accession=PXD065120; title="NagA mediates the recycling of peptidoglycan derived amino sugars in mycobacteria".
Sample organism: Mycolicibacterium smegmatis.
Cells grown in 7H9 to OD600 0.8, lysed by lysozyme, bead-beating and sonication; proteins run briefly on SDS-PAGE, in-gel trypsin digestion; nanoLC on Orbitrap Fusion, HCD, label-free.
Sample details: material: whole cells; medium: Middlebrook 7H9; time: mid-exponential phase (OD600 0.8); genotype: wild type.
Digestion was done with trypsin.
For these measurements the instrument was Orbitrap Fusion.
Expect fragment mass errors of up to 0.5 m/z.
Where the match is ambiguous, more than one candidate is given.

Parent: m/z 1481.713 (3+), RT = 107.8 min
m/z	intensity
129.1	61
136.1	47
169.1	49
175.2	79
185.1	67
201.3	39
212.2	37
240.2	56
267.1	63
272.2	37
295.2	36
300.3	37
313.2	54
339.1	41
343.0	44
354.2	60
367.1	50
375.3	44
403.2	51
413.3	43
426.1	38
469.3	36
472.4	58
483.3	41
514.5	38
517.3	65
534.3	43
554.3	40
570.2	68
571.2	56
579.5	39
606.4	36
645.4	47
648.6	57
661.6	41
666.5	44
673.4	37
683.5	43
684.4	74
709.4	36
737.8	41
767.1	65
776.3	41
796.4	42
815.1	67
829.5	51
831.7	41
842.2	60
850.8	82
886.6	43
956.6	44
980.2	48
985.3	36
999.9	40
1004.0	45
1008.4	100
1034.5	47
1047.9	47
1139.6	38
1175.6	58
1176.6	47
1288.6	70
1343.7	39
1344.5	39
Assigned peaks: 403.2 -> y3 +QKK | 1343.7 -> y11 | 185.1 -> b2 +AL | 313.2 -> b3 +Q | 570.2 -> b5 +WA | 796.4 -> b7 +LI | 1175.6 -> b10 +EHI | 1288.6 -> b11 +L | 673.4 -> b12++ +G | 129.1 -> y1-H2O | 136.1 -> imm(Y) | 1176.6 -> b10 iso1 | 1344.5 -> y11 iso1
Sequence: ALQWALIEHILGANPAAYMYAMGPGMSEIFYNNGTDEQKK
Reliability: highly likely, 90%
Modifications: none
Calculated mass: 4442.1174 Da
Intensity explained: 22%
From protein: Broad-specificity linear acyl-CoA dehydrogenase FadE5 (fadE5, Q3L887)
Residues whose order the peaks leave open: A1-L2, W4-A5, E8-I10, A13-I29, F30-E37, Q38-K40